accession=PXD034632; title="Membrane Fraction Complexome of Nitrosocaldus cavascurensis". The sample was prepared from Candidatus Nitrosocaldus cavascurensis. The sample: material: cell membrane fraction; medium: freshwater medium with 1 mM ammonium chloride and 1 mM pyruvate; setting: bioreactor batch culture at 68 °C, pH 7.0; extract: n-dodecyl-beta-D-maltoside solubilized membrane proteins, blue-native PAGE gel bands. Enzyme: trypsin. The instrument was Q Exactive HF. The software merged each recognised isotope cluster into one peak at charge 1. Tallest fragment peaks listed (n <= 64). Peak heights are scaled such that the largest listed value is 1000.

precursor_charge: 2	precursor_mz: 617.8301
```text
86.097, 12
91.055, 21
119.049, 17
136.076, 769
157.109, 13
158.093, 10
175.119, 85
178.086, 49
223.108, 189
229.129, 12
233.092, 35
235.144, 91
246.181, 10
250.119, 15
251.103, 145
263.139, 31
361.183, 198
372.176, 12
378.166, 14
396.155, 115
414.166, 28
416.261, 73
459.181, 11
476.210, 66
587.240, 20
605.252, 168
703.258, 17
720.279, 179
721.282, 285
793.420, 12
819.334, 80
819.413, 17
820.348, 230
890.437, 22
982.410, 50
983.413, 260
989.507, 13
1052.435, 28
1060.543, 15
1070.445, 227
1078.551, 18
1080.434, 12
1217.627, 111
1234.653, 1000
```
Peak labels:
- y1, 175.119
- y4, 416.261
- y7, 793.420
- y10, 1078.551
- b8, 890.437
- b9, 989.507
- b10, 1060.543
- y1-H2O, 157.109
- y1-NH3, 158.093
- y2-NH3, 229.129
- precursor, 1234.653
- internal VYD, 378.166
- imm Y, 136.076
What it could be:
  RGVEVYDAVAR 99%
Calculated monoisotopic mass: 1233.6466 Da | Mass error: -0.8 ppm | Bonds covered: 6 of 10 | Source protein: Nickel pincer cofactor biosynthesis protein LarC (NCAV_1612, A0A2K5AT11) | Position in protein: 81-91 | Protein's organism: Candidatus Nitrosocaldus | Precursor neutral mass: 1233.646 Da | Stretches of unproven order: G2-E4, V5-D7